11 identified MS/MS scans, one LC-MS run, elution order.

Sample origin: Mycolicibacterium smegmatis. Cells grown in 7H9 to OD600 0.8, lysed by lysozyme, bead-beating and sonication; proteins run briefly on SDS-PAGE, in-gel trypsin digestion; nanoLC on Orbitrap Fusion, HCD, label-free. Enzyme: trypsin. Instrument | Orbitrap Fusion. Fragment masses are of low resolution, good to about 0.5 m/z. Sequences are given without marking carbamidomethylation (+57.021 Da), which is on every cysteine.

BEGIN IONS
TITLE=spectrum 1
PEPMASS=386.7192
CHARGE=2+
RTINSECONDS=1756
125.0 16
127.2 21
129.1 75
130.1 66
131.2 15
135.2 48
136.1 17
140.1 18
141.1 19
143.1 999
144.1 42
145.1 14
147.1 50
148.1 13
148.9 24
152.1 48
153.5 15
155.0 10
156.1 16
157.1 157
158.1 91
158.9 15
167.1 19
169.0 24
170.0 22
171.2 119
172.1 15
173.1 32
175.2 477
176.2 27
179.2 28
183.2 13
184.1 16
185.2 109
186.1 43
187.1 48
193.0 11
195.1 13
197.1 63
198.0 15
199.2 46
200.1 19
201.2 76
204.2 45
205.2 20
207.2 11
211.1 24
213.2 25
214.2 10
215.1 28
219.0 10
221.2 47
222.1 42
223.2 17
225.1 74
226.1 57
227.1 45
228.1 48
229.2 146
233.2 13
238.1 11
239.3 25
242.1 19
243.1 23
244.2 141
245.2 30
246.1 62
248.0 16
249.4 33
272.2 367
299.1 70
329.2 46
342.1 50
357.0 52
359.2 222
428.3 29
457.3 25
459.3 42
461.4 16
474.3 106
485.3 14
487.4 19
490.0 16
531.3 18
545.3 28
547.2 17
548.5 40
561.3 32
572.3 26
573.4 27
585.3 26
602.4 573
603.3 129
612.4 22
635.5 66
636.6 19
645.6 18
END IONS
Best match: GIGADIAR (confidence 99%)
Protein: L-xylulose reductase (MSMEG_3262, A0QXD6); Protein positions: 27-34; Protein's organism: Mycolicibacterium smegmatis
Peaks accounted for:
a2	143.1
y1-H2O	157.1
b2	171.2
y1	175.2
y2-NH3	229.2
y2	246.1
y3	359.2
y4	474.3
y5	545.3
y6-NH3	585.3
y6	602.4
y6 isotope	603.3

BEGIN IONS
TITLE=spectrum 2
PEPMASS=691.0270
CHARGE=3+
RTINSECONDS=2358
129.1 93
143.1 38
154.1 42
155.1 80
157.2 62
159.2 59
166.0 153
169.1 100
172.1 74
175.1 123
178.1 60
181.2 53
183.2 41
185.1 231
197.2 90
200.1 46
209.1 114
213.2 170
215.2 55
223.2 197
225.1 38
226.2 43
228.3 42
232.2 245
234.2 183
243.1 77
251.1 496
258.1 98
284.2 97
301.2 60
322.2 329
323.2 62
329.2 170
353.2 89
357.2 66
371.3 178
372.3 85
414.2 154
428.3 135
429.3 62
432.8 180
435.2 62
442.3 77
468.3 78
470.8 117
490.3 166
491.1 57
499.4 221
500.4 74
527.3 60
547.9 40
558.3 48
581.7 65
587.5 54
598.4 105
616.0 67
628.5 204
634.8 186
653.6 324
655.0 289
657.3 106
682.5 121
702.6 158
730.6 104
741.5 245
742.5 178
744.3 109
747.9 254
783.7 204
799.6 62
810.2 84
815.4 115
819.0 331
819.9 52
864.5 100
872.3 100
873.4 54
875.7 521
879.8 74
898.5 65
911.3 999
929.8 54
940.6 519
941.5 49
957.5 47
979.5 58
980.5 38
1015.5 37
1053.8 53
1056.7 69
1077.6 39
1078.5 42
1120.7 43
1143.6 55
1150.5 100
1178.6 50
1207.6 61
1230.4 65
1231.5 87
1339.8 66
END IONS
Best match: LHALAAADLTDDEHLGRPR (confidence 99%)
Protein: Fido domain-containing protein (MSMEI_6019, I7GFH4); Protein positions: 108-126; Protein's organism: Mycolicibacterium smegmatis
Peaks accounted for:
y1-H2O	157.2
y1	175.1
a2	223.2
b2	251.1
b3	322.2
y3	428.3
y7^2	432.8
b4	435.2
y4-NH3	468.3
y8^2	490.3
y9^2	547.9
y5 or y10^2	598.4
y18^3	653.6
y11^2	655.0
y13^2	747.9
y14^2	783.7
y15^2	819.0
y7	864.5
y16^2	875.7
y17^2	911.3
b12	1207.6

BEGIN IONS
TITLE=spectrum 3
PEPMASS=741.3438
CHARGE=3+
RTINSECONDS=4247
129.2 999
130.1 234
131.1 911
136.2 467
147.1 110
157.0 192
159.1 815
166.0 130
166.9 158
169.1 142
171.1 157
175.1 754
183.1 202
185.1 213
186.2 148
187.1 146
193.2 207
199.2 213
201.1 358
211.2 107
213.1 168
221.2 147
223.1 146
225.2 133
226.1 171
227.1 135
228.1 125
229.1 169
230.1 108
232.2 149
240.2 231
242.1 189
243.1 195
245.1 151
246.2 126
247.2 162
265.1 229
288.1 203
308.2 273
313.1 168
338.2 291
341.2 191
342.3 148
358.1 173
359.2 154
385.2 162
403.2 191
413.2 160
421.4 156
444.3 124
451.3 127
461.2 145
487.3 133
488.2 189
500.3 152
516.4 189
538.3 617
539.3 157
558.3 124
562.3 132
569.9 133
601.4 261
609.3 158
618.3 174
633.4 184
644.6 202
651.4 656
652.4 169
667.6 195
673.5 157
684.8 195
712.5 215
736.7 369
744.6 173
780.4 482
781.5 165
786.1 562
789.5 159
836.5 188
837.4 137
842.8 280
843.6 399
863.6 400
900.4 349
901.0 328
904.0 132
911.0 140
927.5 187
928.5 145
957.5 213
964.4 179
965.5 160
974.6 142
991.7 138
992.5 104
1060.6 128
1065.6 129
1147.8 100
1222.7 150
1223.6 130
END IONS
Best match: SAEDLEKYETEM(+15.99)ELSLYR (confidence 99%)
Protein: DUF2469 family protein (MSMEI_2382, I7FBG0); Protein positions: 2-19; Protein's organism: Mycolicibacterium smegmatis
Peaks accounted for:
a2	131.1
imm(Y)	136.2
b2	159.1
y1	175.1
b3	288.1
y2	338.2
b4	403.2
y3	451.3
a5	488.2
y4	538.3
y4 isotope	539.3
y5	651.4
y5 isotope	652.4
y6	780.4
y6 isotope	781.5
b13^2	786.1
y12^2	789.5
b14^2	842.8
y7	927.5
b9	1065.6

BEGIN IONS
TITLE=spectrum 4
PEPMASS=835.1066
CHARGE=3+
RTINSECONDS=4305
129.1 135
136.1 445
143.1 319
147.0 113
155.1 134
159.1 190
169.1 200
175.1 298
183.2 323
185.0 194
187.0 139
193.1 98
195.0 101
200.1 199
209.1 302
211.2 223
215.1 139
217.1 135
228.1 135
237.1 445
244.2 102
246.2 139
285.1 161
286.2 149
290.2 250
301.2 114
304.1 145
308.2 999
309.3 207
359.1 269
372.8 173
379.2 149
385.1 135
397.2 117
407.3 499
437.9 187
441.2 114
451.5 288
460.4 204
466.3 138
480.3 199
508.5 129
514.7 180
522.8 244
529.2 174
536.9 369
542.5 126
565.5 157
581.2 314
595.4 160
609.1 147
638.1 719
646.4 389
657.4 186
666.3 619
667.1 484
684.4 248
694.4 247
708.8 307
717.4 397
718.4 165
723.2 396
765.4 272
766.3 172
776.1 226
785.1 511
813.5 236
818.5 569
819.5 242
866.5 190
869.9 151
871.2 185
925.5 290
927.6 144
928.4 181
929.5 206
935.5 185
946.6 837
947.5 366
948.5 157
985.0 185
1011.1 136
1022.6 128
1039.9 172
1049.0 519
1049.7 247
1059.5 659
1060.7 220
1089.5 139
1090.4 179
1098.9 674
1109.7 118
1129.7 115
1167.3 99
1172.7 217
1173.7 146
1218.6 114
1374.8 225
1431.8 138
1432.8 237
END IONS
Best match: AVHVKDDGLHGSDLIQTAWTLAR (confidence 99%)
Protein: Electron transfer flavoprotein subunit beta (etfB, I7G6A9); Protein positions: 85-107; Protein's organism: Mycolicibacterium smegmatis
Peaks accounted for:
a2	143.1
imm(W)	159.1
y1	175.1
y2-H2O	228.1
y2	246.2
b3-H2O	290.2
b3	308.2
b4	407.3
y4	460.4
b10^2	536.9
b11^2	565.5
b12^2	609.1
y5	646.4
b13-H2O^2 or y18^3	657.4
b13^2	666.3
y6	717.4
y6 isotope	718.4
b14^2	723.2
b7	765.4
b7 isotope	766.3
y14^2	785.1
y7	818.5
y7 isotope	819.5
y16^2	869.9
y17^2	927.6
b18^2 or y8-NH3	929.5
b9	935.5
y8	946.6
y8 isotope	947.5
y18^2	985.0
b19^2	1022.6
y19^2	1049.0
y9	1059.5
y9 isotope	1060.7
y20^2	1098.9
b21^2	1129.7
y21^2	1167.3
y10	1172.7
y10 isotope	1173.7
y12	1374.8
y13	1431.8

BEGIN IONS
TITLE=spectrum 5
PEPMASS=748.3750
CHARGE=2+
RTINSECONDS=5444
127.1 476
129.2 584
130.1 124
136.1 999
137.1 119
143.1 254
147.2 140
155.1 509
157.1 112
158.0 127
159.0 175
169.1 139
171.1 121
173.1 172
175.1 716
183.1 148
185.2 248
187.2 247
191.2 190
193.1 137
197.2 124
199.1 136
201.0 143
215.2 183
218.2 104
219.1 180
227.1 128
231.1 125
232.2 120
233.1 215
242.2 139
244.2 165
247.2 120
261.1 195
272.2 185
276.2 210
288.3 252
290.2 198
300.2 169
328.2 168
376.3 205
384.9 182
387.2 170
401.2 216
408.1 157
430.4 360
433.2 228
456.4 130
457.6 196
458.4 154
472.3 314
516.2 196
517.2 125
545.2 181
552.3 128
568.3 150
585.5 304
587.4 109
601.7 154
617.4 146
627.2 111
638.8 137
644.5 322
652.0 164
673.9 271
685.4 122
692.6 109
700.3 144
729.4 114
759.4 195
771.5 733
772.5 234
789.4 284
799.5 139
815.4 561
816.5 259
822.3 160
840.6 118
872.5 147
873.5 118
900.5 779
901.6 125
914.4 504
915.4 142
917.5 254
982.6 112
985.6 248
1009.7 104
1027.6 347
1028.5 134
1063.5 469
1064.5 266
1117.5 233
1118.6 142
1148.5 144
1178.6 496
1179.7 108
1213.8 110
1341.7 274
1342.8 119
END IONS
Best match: GPYDYEGELALLR (confidence 99%)
Protein: Precorrin-6x reductase (cobK, A0QZ29); Protein positions: 178-190; Protein's organism: Mycolicibacterium smegmatis
Peaks accounted for:
a2	127.1
imm(Y)	136.1
b2	155.1
y1-H2O	157.1
y1	175.1
y2	288.3
a3	290.2
b3-H2O	300.2
y3	401.2
b4	433.2
y4	472.3
a5	568.3
y5	585.5
y7	771.5
y7 isotope	772.5
y8	900.5
y8 isotope	901.6
y9	1063.5
y9 isotope	1064.5
y10	1178.6
y10 isotope	1179.7
y11	1341.7
y11 isotope	1342.8

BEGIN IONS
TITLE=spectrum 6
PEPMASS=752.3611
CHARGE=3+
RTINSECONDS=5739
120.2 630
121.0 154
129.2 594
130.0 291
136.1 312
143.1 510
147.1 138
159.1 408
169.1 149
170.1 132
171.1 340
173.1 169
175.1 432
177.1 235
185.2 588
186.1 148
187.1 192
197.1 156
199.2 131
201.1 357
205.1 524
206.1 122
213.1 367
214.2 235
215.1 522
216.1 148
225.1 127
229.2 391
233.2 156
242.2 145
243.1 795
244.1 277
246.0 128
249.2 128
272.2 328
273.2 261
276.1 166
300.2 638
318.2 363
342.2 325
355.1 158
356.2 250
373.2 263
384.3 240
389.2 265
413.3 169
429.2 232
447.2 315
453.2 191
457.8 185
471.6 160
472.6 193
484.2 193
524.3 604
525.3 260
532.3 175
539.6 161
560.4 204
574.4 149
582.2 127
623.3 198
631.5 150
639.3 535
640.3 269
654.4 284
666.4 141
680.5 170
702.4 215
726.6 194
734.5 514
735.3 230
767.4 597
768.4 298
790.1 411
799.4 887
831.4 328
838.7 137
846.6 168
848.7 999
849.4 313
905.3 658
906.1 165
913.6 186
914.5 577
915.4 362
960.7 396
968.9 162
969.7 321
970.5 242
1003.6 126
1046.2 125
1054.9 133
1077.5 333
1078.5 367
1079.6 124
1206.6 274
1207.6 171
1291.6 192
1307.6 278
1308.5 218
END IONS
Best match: FGIELVECTEYFKDTTFR (confidence 99%)
Protein: Aspartate--tRNA(Asp/Asn) ligase (aspS, A0QWN3); Protein positions: 287-304; Protein's organism: Mycolicibacterium smegmatis
Peaks accounted for:
imm(F)	120.2
imm(Y)	136.1
y1	175.1
a2	177.1
b2-H2O	187.1
b2	205.1
b3-H2O	300.2
b3	318.2
y6^2	384.3
b4-H2O	429.2
b4	447.2
y7^2	457.8
y4	524.3
a5	532.3
y5	639.3
y5 isotope	640.3
y10^2	654.4
y11^2	734.5
y6	767.4
y6 isotope	768.4
y13^2	848.7
y14^2	905.3
y7	914.5
y7 isotope	915.4
y15^2	969.7
y17^2	1054.9
y8	1077.5
y9	1206.6
y9 isotope	1207.6
y10	1307.6
y10 isotope	1308.5

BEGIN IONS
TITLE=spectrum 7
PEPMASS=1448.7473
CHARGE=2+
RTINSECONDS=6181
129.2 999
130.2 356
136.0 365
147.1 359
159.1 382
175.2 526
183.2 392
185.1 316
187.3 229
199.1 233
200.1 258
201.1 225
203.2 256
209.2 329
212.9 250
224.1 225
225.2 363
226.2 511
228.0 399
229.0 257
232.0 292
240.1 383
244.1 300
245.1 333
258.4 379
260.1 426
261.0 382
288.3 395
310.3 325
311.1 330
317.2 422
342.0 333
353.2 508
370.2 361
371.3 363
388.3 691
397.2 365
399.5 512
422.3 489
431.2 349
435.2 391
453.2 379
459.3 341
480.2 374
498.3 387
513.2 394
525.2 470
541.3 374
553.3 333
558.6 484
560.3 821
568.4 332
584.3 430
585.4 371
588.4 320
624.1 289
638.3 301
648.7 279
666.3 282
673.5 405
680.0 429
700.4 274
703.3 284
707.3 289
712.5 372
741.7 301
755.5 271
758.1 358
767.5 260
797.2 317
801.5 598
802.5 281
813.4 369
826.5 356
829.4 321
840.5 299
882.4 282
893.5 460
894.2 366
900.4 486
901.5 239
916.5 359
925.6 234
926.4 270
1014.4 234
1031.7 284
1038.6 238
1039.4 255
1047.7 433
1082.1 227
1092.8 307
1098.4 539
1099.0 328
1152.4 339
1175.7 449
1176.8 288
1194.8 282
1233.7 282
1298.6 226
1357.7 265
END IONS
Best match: AAMGYTGSATIEQLQQAQFVQITAAGLK (confidence 90%)
Protein: Inosine-5'-monophosphate dehydrogenase (guaB, I7G4D6); Protein positions: 518-545; Protein's organism: Mycolicibacterium smegmatis
Peaks accounted for:
imm(Y)	136.0
y1	147.1
y2	260.1
y3	317.2
y4-H2O	370.2
y4	388.3
y5	459.3
y6	560.3
y7	673.5
y8	801.5
y8 isotope	802.5
y9-H2O	882.4
b10-H2O	893.5
y9	900.4
y9 isotope	901.5
y10	1047.7
y11	1175.7
y11 isotope	1176.8
y13-NH3	1357.7

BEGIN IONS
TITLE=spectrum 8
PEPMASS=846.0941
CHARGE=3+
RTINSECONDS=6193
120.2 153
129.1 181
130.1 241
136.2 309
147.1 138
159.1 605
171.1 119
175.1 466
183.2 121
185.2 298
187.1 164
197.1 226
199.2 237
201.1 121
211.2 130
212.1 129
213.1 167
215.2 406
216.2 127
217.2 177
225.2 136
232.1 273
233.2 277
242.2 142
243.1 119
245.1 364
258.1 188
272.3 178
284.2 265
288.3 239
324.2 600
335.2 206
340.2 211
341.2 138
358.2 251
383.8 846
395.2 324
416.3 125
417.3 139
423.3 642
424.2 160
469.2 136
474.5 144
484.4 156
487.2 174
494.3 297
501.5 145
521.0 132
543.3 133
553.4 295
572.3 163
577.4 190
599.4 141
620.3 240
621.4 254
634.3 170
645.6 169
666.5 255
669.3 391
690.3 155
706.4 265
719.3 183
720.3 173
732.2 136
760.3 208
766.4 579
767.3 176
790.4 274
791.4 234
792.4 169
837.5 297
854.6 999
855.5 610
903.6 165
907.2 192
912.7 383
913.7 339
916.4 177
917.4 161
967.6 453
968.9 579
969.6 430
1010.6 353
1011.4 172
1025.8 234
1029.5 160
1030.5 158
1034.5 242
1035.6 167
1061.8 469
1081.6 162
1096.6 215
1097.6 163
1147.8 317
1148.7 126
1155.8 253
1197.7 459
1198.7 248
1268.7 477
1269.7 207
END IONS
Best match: ELDELLDQLDRDAPFPPAATGPR (confidence 99%)
Protein: tRNA-dihydrouridine synthase (MSMEG_5774, A0R4B5); Protein positions: 332-354; Protein's organism: Mycolicibacterium smegmatis
Peaks accounted for:
imm(F)	120.2
y1	175.1
a2	215.2
y2	272.3
y7^2	335.2
b3	358.2
y8^2	383.8
b4-H2O	469.2
b4	487.2
y6	572.3
y7	669.3
y8	766.4
y8 isotope	767.3
y17^2	912.7
y18^2	968.9
y10	1010.6
y10 isotope	1011.4
y19^2	1025.8
y11	1081.6
y21^2	1147.8

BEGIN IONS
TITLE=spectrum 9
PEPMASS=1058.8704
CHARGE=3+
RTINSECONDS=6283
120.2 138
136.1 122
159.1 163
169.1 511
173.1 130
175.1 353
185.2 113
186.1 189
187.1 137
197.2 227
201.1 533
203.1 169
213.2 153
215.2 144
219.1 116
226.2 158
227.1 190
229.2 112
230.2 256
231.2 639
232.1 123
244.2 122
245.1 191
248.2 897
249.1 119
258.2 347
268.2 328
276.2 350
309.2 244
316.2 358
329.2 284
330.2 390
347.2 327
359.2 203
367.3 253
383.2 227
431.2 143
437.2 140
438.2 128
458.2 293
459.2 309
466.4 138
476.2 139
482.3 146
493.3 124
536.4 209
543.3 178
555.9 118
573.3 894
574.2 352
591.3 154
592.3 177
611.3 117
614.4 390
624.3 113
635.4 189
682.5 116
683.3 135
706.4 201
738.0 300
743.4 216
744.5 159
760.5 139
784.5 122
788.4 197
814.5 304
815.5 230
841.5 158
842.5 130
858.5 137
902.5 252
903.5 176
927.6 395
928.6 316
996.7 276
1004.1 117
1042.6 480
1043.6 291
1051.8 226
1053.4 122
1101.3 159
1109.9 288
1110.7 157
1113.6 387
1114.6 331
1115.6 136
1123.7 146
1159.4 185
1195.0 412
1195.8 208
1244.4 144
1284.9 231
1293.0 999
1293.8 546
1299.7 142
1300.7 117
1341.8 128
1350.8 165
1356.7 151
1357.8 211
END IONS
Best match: QFAEDPVAVVQGHNPQTGWADLAEAALAIR (confidence 99%)
Protein: HAD-superfamily hydrolase, subfamily IIA (MSMEI_3664, I7GAE4); Protein positions: 113-142; Protein's organism: Mycolicibacterium smegmatis
Peaks accounted for:
imm(F)	120.2
imm(W)	159.1
y1	175.1
a2	248.2
b2-H2O	258.2
b2	276.2
b3-H2O	329.2
b3-NH3	330.2
b3	347.2
y3	359.2
b4-H2O	458.2
b4-NH3	459.2
b4	476.2
y5	543.3
b5-H2O	573.3
b5-H2O isotope	574.2
b5	591.3
y6	614.4
y7	743.4
y8	814.5
b8	858.5
y9	927.6
y10	1042.6
y10 isotope	1043.6
y21^2	1109.9
y11	1113.6
y11 isotope	1114.6
y22^2	1159.4
y23^2	1195.0
y24^2	1244.4
y25^2	1293.0
y12	1299.7
y12 isotope	1300.7
y13	1356.7

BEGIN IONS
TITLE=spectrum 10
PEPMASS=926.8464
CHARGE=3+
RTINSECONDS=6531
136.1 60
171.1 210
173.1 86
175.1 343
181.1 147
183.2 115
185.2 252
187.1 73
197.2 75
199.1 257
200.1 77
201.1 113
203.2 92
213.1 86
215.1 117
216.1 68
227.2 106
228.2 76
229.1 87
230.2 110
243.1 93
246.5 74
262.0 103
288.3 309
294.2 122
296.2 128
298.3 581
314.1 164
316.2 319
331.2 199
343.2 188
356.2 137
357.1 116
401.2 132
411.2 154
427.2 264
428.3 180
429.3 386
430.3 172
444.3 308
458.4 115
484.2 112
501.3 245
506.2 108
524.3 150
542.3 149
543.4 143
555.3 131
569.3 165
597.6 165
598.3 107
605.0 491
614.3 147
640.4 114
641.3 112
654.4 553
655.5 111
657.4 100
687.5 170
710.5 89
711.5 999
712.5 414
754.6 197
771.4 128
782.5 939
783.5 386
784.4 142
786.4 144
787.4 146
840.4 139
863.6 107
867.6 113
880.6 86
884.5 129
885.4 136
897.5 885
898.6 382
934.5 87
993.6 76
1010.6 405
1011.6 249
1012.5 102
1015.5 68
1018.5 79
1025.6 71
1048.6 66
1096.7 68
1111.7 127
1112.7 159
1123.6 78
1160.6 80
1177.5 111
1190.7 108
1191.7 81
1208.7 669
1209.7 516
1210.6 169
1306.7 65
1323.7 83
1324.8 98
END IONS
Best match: TTLLIDNIGSLVTNDPTLDAGPLGVLR (confidence 99%)
Protein: Imidazolonepropionase (hutI, A0QRN6); Protein positions: 2-28; Protein's organism: Mycolicibacterium smegmatis
Peaks accounted for:
y1	175.1
b2	203.2
y2	288.3
b3-H2O	298.3
b3	316.2
y7^2	356.2
b4-H2O	411.2
b4	429.3
y4	444.3
b5-H2O	524.3
b5	542.3
y12^2	605.0
y6	654.4
y6 isotope	655.5
b6	657.4
y7	711.5
y7 isotope	712.5
b7	771.4
y8	782.5
y8 isotope	783.5
b8	884.5
y9	897.5
y9 isotope	898.6
y10-NH3	993.6
y10	1010.6
y10 isotope	1011.6
b20-H2O^2	1025.6
y11	1111.7
b11-H2O	1123.6
y12-H2O	1190.7
y12	1208.7
y12 isotope	1209.7
y13-NH3	1306.7
y13	1323.7

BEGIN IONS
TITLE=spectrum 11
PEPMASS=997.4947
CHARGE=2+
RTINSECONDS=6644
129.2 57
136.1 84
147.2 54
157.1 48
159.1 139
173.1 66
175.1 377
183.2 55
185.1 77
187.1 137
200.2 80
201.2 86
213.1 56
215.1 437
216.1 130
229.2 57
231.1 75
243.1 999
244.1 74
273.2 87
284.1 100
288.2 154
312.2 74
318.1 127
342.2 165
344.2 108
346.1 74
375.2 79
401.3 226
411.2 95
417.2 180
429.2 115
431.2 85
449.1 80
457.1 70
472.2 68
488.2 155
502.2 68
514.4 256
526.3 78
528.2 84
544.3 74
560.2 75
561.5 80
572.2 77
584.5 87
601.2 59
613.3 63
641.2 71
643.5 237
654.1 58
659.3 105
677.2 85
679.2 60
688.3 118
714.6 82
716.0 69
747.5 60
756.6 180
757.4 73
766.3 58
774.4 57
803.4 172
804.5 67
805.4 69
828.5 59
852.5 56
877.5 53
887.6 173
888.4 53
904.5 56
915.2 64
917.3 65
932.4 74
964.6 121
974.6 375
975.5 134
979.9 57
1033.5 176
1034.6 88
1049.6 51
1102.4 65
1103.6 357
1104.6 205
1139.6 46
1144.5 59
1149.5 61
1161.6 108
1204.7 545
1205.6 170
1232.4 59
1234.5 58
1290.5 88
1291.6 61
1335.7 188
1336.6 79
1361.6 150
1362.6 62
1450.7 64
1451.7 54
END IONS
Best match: LEVSDDMTESMLELLLR (confidence 99%)
Protein: Polyphosphate kinase (ppk, A0QUZ3); Protein positions: 315-331; Protein's organism: Mycolicibacterium smegmatis
Peaks accounted for:
y1-H2O	157.1
y1	175.1
a2	215.1
b2	243.1
y2	288.2
b3	342.2
y3	401.3
b4-H2O	411.2
b4	429.2
y4	514.4
b5-H2O	526.3
b5	544.3
b6-H2O	641.2
y5	643.5
b6	659.3
y6	756.6
y6 isotope	757.4
y7	887.6
y8	974.6
y8 isotope	975.5
y9	1103.6
y9 isotope	1104.6
y10	1204.7
y10 isotope	1205.6
y11	1335.7
y11 isotope	1336.6
y12	1450.7
y12 isotope	1451.7